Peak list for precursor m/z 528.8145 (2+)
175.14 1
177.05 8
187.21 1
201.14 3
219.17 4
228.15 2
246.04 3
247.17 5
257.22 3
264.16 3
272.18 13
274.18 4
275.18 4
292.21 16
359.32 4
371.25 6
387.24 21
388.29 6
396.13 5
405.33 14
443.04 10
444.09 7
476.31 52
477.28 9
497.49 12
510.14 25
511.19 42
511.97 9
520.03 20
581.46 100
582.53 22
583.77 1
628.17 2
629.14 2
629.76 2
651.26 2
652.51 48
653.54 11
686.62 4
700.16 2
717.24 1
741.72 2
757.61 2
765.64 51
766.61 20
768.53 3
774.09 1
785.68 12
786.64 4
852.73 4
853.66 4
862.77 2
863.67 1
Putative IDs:
1) [+57.0215]-FSLAPLVPR: 0.80
Marked peaks: 177.05: a1, 264.16: a2, 272.18: y2, 274.18: b2-H2O, 292.21: b2, 371.25: y3, 387.24: b3-H2O, 405.33: b3, 476.31: b4, 477.28: b4 isotope, 520.03: parent-H2O^2+, 581.46: y5, 582.53: y5 isotope, 652.51: y6, 653.54: y6 isotope, 765.64: y7, 766.61: y7 isotope, 768.53: b7-NH3, 785.68: b7, 786.64: b7 isotope, 852.73: y8

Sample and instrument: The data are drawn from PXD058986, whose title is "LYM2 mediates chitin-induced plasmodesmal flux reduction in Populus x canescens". The sample derives from Populus tremula x Populus alba. Sample conditions: strain: INRA 717-1B4; material: leaf; extract: chitin bead affinity pull-down, SDS-PAGE gel slice in-gel tryptic digest. Protein cleavage by trypsin. Data acquired on LTQ Orbitrap Velos. Fragment m/z values are accurate only to about 0.5.